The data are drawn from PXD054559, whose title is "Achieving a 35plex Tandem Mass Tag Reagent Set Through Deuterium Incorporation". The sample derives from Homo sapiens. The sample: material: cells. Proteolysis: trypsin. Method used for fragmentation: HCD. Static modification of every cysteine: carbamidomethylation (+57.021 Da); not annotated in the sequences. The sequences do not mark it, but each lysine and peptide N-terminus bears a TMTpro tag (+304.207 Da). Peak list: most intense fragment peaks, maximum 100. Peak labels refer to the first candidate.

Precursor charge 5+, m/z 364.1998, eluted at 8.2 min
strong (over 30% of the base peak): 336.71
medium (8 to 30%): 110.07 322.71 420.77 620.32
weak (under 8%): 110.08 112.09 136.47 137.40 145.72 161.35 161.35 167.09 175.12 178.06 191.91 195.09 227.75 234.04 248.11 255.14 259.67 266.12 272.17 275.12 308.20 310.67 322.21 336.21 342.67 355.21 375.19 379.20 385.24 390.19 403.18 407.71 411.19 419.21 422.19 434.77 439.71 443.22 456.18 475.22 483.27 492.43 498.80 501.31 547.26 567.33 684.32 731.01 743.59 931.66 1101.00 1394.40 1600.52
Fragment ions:
ion	m/z
imm. H	110.07
imm. R-NH3	112.09
int(GH-CO)	167.09
y1	175.12
int(GH)	195.09
y2-NH3	255.14
b2^2	259.67
int(HQ)	266.12
y2	272.17
int(HH)	275.12
b3^2	308.20
y5-CH4SO^2	310.67
b4^2	336.71
y5^2	342.67
y3-CH4SO	355.21
y6-CH4SO^2	379.20
b5^2	385.24
int(HHQ)	403.18
y7-CH4SO^2	407.71
y6^2	411.19
y3	419.21
b6^2	434.77
y7^2	439.71
y8-CH4SO^2	443.22
y8^2	475.22
y4-CH4SO	483.27
b8^2	498.80
b2-NH3	501.31
y4	547.26
b9^2	567.33
y5-CH4SO	620.32
y5	684.32
Sequence: GRPGPVAGHHQM(ox)PR - confident
PTMs: oxidation on M12; Chemical formula: C71[13C]7H126N26[15N]2O20S; Intensity explained: 79%; Bonds covered: 12 of 13; Species: Homo sapiens